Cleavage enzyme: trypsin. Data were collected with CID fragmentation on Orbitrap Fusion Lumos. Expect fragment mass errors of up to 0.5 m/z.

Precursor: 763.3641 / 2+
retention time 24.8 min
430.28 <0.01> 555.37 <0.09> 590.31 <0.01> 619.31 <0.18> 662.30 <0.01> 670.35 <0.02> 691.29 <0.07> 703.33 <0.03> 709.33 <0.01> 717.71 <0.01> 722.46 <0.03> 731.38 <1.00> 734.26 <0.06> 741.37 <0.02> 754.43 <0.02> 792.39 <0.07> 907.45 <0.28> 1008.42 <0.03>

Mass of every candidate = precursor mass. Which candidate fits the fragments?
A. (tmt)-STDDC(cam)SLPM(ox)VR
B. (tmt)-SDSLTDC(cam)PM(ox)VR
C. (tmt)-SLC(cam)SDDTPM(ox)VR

(tmt)-SLC(cam)SDDTPM(ox)VR, candidate C. The counts of b and y ions that match are 1 for A, 1 for B and 7 for C.

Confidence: 99%
Ions assigned: 430.28 is b2, 590.31 is b3, 619.31 is y5, 734.26 is y6, 754.43 is precursor-H2O 2+, 792.39 is b5, 907.45 is b6, 1008.42 is b7